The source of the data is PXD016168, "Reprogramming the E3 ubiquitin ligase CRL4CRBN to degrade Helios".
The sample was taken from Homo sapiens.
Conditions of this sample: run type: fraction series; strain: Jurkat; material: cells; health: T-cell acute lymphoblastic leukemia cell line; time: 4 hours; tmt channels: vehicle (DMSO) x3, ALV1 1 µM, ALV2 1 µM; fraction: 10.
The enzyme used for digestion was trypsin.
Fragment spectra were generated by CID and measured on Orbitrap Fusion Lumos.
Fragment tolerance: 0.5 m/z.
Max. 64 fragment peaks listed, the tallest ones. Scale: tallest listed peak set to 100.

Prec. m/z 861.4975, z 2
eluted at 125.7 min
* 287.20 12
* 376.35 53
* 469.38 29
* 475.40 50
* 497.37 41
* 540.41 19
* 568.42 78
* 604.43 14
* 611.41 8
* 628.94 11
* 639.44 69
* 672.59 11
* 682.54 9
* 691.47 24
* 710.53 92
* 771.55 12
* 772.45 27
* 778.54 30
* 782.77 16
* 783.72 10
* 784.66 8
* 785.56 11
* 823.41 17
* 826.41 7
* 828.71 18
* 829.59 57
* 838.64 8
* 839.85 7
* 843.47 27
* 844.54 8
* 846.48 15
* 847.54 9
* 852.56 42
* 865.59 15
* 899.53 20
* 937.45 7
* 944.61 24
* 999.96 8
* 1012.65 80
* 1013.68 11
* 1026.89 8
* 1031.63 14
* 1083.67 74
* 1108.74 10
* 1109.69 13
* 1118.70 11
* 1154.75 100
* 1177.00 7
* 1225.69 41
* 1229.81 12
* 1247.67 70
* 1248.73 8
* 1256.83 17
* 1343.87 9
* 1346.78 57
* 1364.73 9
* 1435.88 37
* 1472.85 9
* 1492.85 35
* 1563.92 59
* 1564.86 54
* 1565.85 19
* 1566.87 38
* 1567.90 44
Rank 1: [+229.1629]-GPLAAAFSSSEVK[+229.1629]
P(correct): 99%
Error: +2.3 ppm
Matched intensity: 63%
Cleavages seen: 11 of 12
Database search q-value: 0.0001
Protein match: Centromere/kinetochore protein zw10 homolog (ZW10, O43264)
Fragment ions:
* 287.20 = b1+
* 376.35 = y1+
* 469.38 = a3+
* 475.40 = y2+
* 497.37 = b3+
* 540.41 = a4+
* 568.42 = b4+
* 604.43 = y3+
* 611.41 = a5+
* 639.44 = b5+
* 682.54 = a6+
* 691.47 = y4+
* 710.53 = b6+
* 778.54 = y5+
* 852.56 = p-H2O++
* 865.59 = y6+
* 944.61 = b8+
* 1012.65 = y7+
* 1013.68 = y7+ iso1
* 1031.63 = b9+
* 1083.67 = y8+
* 1118.70 = b10+
* 1154.75 = y9+
* 1225.69 = y10+
* 1247.67 = b11+
* 1248.73 = b11+ iso1
* 1346.78 = b12+
* 1435.88 = y12+